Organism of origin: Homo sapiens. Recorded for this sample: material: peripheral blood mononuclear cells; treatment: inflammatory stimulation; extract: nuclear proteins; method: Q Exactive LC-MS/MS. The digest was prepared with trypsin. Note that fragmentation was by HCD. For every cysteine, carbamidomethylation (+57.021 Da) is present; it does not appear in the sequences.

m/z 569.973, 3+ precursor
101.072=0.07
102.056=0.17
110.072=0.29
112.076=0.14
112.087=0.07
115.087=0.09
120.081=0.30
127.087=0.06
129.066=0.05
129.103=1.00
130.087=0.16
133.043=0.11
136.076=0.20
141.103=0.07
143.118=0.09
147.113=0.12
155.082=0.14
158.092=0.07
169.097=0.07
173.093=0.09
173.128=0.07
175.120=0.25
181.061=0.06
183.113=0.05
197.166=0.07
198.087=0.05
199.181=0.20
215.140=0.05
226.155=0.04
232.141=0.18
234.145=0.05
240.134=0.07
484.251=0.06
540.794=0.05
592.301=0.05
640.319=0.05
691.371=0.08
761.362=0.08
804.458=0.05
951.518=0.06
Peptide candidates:
1. KINQDGTFLVRDSSK - 0.90
Modifications: none
Formula: C73H122N22O25
Intensity explained: 40%
Species: Homo sapiens
Observed mass: 1706.897 Da
Residues whose order the peaks leave open: K1-T7, R11-S13
Explained peaks: imm. Q at 101.072 | imm. R-NH3 at 112.087 | imm. F at 120.081 | y1-H2O at 129.103 | y1-NH3 at 130.087 | y1 at 147.113 | y2 at 234.145 | y5 at 592.301 | y6 at 691.371 | y7 at 804.458 | y8 at 951.518